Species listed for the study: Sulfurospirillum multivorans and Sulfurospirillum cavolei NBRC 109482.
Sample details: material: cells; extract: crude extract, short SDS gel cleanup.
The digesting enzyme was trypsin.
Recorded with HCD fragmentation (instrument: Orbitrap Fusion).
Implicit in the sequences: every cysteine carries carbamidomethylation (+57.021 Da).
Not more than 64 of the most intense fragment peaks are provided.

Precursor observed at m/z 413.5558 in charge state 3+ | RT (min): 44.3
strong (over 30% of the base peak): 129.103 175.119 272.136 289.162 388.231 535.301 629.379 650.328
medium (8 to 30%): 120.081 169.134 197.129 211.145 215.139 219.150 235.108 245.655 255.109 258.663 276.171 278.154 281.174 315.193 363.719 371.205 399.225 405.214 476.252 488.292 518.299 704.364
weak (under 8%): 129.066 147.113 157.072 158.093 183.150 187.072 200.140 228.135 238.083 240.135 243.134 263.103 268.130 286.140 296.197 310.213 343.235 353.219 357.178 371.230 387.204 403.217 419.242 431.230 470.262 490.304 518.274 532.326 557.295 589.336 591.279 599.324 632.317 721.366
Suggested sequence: FKELADFVNR
P(correct): 50%
Other contenders: FKEIADFVNR - 50%
These differ only by I and L, which have the same mass.
Precursor neutral mass: 1237.646 Da
Peak labels for the first candidate: {"imm(F)": 120.081, "y1-NH3+": 158.093, "y1+": 175.119, "AD internal": 187.072, "EL-CO internal": 215.139, "DF-CO internal": 235.108, "EL internal": 243.134, "DF internal": 263.103, "y2-NH3+": 272.136, "b2+": 276.171, "y2+": 289.162, "KEL-H2O internal": 353.219, "y3-NH3+": 371.205, "KEL internal": 371.230, "b3-H2O+": 387.204, "y3+": 388.231, "b3+": 405.214, "a4+": 490.304, "y4-NH3+": 518.274, "b4+": 518.299, "y4+": 535.301, "b5+": 589.336, "y5-H2O+": 632.317, "y5+": 650.328, "b6+": 704.364, "y6+": 721.366}